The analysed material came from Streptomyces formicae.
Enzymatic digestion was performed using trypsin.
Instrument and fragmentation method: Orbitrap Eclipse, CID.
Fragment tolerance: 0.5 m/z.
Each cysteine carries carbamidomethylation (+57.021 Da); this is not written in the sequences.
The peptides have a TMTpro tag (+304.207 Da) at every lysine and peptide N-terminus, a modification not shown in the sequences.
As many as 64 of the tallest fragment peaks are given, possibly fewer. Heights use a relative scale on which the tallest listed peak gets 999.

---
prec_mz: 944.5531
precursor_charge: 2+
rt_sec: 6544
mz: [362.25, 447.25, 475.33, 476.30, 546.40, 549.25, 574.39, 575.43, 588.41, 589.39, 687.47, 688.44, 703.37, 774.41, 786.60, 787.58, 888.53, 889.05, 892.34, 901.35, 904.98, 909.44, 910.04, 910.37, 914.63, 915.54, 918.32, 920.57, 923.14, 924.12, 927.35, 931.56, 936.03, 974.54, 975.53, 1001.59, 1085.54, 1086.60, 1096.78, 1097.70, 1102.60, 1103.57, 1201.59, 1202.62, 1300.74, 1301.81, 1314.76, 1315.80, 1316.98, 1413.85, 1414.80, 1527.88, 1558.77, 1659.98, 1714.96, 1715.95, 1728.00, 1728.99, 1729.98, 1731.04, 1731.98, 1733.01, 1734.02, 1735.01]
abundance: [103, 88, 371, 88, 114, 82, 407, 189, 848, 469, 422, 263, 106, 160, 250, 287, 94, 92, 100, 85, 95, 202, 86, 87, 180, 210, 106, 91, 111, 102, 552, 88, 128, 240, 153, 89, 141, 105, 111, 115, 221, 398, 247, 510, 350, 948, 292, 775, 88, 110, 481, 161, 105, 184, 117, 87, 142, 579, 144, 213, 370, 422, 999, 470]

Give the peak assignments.
- b(1), 362.25
- a(2), 447.25
- b(2), 475.33
- b(2) isotope, 476.30
- a(3), 546.40
- b(3), 574.39
- b(3) isotope, 575.43
- y(5), 588.41
- b(4), 687.47
- y(6), 703.37
- y(7), 774.41
- b(5), 786.60
- b(6), 914.63
- y(9), 974.54
- y(9) isotope, 975.53
- b(7), 1001.59
- y(10)-NH3, 1085.54
- y(10)-NH3 isotope, 1086.60
- b(8)-H2O, 1096.78
- b(8)-NH3, 1097.70
- y(10), 1102.60
- y(11), 1201.59
- b(10), 1300.74
- y(12), 1314.76
- y(13), 1413.85

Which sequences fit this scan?
GLVLVQSLADAWGVR - confident, 99%

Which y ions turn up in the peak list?
y5, y6, y7, y9, y10, y11, y12 and y13.

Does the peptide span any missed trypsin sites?
No, none.